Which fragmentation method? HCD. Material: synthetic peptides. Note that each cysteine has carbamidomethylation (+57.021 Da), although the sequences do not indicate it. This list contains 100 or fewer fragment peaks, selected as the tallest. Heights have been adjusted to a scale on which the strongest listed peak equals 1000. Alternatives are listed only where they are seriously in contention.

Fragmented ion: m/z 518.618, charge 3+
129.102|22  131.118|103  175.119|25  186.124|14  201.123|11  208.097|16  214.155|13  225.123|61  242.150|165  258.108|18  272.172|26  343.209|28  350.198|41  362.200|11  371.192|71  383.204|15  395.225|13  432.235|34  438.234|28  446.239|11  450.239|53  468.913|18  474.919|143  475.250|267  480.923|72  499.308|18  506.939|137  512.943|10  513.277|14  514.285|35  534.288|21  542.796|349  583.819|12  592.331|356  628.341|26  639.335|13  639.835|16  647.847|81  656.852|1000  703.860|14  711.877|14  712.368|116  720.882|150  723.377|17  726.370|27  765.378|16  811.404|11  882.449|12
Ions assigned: 175.119 (y1) | 186.124 (int GK) | 214.155 (a2) | 225.123 (b2-NH3) | 242.150 (b2) | 258.108 (int QE) | 343.209 (y3) | 350.198 (y6^2) | 371.192 (b3) | 383.204 (int ERP) | 395.225 (y11^3) | 438.234 (y12^3) | 450.239 (y8^2) | 480.923 (y13^3) | 499.308 (y4) | 512.943 (parent-NH3^3) | 513.277 (parent-NH3^3 13C) | 514.285 (y9^2) | 534.288 (y10-NH3^2) | 542.796 (y10^2) | 583.819 (y11-NH3^2) | 592.331 (y11^2) | 647.847 (y12-H2O^2) | 656.852 (y12^2) | 711.877 (y13-H2O^2) | 712.368 (y13-NH3^2) | 720.882 (y13^2) | 811.404 (y7-NH3) | 882.449 (y8-NH3)
Peptide call: LQEVGKAEAERPAR
Match confidence: 99%
Chemical formula: C65H112N22O22 | Theoretical neutral mass: 1552.8322 Da | Explained intensity: 75% | Order not shown by the fragments: A7-E8, A9-E10, P12-A13